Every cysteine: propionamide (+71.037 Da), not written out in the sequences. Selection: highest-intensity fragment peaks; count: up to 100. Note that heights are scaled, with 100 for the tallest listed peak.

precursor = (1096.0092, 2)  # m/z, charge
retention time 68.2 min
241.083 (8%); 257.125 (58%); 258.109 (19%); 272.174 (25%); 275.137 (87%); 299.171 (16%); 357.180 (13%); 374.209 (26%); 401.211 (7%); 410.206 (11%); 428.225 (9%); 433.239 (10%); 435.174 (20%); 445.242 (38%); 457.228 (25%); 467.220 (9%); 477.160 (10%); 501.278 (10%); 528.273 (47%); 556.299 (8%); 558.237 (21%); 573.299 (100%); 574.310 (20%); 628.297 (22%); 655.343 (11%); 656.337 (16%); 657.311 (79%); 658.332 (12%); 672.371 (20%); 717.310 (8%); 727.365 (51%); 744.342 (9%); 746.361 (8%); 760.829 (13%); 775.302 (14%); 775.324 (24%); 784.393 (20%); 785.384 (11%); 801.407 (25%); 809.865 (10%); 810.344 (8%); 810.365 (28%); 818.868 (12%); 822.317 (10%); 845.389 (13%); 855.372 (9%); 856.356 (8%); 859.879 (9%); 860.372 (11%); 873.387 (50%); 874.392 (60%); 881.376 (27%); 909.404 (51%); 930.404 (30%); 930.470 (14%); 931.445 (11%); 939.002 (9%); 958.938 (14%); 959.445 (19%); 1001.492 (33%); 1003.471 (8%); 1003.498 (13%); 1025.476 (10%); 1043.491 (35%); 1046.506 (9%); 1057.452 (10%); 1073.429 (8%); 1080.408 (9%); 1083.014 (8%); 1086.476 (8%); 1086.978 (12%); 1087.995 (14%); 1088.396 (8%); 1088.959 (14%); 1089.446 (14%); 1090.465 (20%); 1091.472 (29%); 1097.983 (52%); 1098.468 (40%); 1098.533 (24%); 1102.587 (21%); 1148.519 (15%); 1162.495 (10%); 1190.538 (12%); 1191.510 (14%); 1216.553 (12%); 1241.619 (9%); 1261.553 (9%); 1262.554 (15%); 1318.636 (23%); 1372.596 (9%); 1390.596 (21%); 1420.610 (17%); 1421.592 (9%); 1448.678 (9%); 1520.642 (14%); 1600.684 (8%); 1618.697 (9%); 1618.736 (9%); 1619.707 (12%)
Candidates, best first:
- VAEDLESEGLM(+15.99)AEEVQAVQQ 99%
Monoisotopic mass: 2189.9998 Da; Error: +1.8 ppm; Bonds covered: 14 of 19; Source protein: Spectrin alpha chain, non-erythrocytic 1 (SPTAN1, Q13813); Location: 1153-1172; Measured neutral mass: 2190.004 Da; Residues the ladder does not order: V1-L5
Peak labels: {"y2": 275.137, "y3": 374.209, "y4": 445.242, "y5": 573.299, "y6": 672.371, "y7": 801.407, "y8": 930.470, "y9": 1001.492, "y10": 1148.519, "y12": 1318.636, "b5": 528.273, "b6": 657.311, "b7": 744.342, "b8": 873.387, "b9": 930.404, "b10": 1043.491, "b11": 1190.538, "b12": 1261.553, "b13": 1390.596, "b15": 1618.697, "y2-H2O": 257.125, "y2-NH3": 258.109, "y3-NH3": 357.180, "y6-NH3": 655.343, "y7-NH3": 784.393, "b8-H2O": 855.372, "b10-H2O": 1025.476, "b13-H2O": 1372.596, "b15-H2O": 1600.684, "a8": 845.389, "int(VQA)": 299.171, "b15 13C": 1619.707}

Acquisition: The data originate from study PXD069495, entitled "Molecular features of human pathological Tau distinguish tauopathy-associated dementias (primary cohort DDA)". The sample comes from Homo sapiens. Experimental condition: material: cerebral cortex; clinical group: Alzheimer disease; extract: sarkosyl-insoluble fraction. Proteins were proteolysed with trypsin. Mass spectrometer used: timsTOF Pro.